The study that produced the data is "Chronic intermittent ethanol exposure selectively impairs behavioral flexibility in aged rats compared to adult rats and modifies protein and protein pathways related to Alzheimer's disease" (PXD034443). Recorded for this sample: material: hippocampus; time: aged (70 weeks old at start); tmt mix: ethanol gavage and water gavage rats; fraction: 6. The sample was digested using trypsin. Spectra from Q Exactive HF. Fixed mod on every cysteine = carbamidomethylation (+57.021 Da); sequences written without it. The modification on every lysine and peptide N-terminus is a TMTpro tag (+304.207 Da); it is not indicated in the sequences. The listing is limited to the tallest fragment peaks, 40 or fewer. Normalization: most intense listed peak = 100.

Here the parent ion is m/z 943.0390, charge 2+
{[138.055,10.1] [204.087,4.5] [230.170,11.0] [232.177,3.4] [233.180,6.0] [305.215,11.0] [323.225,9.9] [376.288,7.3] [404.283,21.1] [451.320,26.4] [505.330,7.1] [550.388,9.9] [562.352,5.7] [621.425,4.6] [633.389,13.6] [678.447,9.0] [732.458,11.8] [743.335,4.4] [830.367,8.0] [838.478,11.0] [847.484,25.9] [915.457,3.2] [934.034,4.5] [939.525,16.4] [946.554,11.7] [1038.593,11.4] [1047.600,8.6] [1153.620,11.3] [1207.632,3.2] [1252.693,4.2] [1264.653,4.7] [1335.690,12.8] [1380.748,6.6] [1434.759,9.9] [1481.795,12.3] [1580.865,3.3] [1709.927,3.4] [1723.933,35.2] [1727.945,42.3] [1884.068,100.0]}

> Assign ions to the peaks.
y1 +K (451.32); y2 +V (550.39); y3 +A (621.43); y4 +G (678.45); y5 +C (838.48); y6 +T (939.53); y7 +V (1038.59); y8 +D (1153.62); y9 +V (1252.69); y11 +GA (1380.75); y12 +T (1481.80); b1 +V (404.28); b2 +T (505.33); b3 +G (562.35); b4 +A (633.39); b5 +V (732.46); b6 +D (847.48); b7 +V (946.55); b8 +T (1047.60); b9 +C (1207.63); b10 +G (1264.65); b11 +A (1335.69); b12 +V (1434.76); a1 (376.29); p-H2O²⁺ (934.03); tag ion (305.22)

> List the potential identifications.
VTGAVDVTCGAVK - very high

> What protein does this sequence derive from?
Perilipin (Plin3, A0A8I6A147), residues 157 to 169.

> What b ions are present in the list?
b1, b2, b3, b4, b5, b6, b7, b8, b9, b10, b11 and b12.